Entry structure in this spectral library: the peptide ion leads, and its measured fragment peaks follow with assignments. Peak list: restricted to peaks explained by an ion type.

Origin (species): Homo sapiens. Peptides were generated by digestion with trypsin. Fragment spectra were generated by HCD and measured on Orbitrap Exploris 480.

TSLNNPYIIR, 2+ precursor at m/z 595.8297
136.076	22	imm. Y
161.092	19	a_2
171.077	11	b_2-H2O
173.128	12	int. SL-CO
175.119	30	y_1
183.113	4	int. SL-H2O
189.087	24	b_2
201.122	9	int. SL
228.134	12	int. LN
229.093	6	int. NN
261.125	5	int. PY
284.160	16	b_3-H2O
288.203	13	y_2
331.203	7	y_5^2
374.207	6	int. PYI
401.288	8	y_3
416.215	3	b_4
513.234	4	b_5-NH3
564.347	9	y_4
644.378	4	y_5-NH3
661.402	100	y_5
758.417	4	y_6-NH3
775.444	39	y_6
872.458	7	y_7-NH3
889.489	57	y_7
985.546	5	y_8-NH3
1002.572	21	y_8
1089.603	4	y_9
Estimated probability: 0.99

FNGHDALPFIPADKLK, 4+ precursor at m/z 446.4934
120.081	100	imm. F
129.102	48	y_1-H2O
130.087	7	y_1-NH3
147.113	15	y_1
260.197	8	y_2
284.124	19	int. PAD
327.203	11	y_6-H2O^2
336.208	43	y_6^2
388.291	11	y_3
412.218	29	int. PADK
426.703	16	b_8^2
503.321	11	y_4
525.303	26	int. PADKL
574.356	26	y_5
642.261	22	b_6
671.408	95	y_6
727.348	11	a_7
738.327	11	b_7-NH3
755.346	73	b_7
Estimated probability: 0.99

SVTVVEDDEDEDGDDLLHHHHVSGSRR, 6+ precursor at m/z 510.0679
159.113	100	a_2
173.129	37	int. VT-CO
175.119	49	y_1
187.108	40	b_2
201.124	48	int. VT
203.067	12	int. DD-CO
217.082	60	int. ED-CO
227.066	38	int. ED-H2O
229.119	14	int. VE
231.061	22	int. DD
245.077	42	int. ED
270.144	50	b_3-H2O
275.126	13	int. HH
288.083	13	int. DGD
288.156	29	b_3
312.502	12	y_8^3
331.190	11	y_6^2
342.093	16	int. EDD-H2O
360.101	15	int. EDD
369.213	54	b_4-H2O
387.224	23	b_4
399.721	26	y_7^2
403.109	11	int. DGDD
403.875	30	y_10^3
441.569	23	y_11^3
468.248	44	y_8^2
479.267	17	y_12^3
479.597	18	y_12^3 M+1
486.291	11	b_5
517.606	38	y_13^3
536.778	54	y_9^2
545.278	9	y_5-NH3
555.946	18	y_14^3
562.307	20	y_5
574.956	43	y_15^3
605.307	56	y_10^2
613.298	44	y_16^3
661.847	35	y_11^2
718.391	12	y_12^2
775.906	11	y_13^2
776.410	15	y_13^2 M+1
861.926	11	y_15^2
919.448	9	y_16^2
919.945	12	y_16^2 M+1
Estimated probability: 0.99